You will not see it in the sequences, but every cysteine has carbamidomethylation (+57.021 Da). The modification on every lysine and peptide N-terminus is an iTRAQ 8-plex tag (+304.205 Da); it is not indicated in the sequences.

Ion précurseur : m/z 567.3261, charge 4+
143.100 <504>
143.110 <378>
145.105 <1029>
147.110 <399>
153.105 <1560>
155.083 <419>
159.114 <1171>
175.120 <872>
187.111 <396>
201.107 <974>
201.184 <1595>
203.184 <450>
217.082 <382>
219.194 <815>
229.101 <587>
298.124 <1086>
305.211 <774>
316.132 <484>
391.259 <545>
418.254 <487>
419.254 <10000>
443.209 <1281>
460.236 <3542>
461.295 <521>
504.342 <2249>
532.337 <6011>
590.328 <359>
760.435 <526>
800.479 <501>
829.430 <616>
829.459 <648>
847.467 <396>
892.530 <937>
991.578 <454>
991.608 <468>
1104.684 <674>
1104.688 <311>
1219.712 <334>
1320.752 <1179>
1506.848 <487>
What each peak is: {"y1 +R": 175.120, "y4 +PGM": 460.236, "y5 +K": 892.530, "y6 +V": 991.608, "y7 +I": 1104.688, "y8 +D": 1219.712, "y9 +T": 1320.752, "y11 +SV": 1506.848, "b1 +N": 419.254, "b2 +L": 532.337, "b4 +PM": 760.435, "b5 +S": 847.467, "y4-NH3": 443.209, "b5-H2O": 829.459, "a1": 391.259, "a2": 504.342, "internal PM-CO": 201.107, "internal TD": 217.082, "internal PM": 229.101, "internal PMS-H2O": 298.124, "internal PMS": 316.132, "intact tag": 305.211}
Peptide: NLPMSVTDIVKPGMR
Confidence in the match: near certain, 99%
Molecular formula: C85[13C]14H172N26[15N]2O27S2
Calculated monoisotopic mass: 2265.2799 Da
Error: -2.0 ppm
Cleavages seen: 11 of 14
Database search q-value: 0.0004
From protein: DnaJ homolog subfamily B member 4 (Dnajb4, Q9D832)
Organism: Mus musculus

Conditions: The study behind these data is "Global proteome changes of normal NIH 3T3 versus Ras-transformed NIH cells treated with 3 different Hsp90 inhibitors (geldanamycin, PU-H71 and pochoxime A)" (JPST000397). Sample: Mus musculus. Recorded for this sample: material: cultured fibroblast cells; time: 24 h treatment; medium: DMEM with 10% fetal bovine serum; mixed in run: normal NIH-3T3 and Ras-transformed NIH-3T3 cells treated with vehicle (DMSO), geldanamycin, PU-H71 or pochoxime A. Protease for the digest: trypsin. Mass spectrometer used: TripleTOF 5600.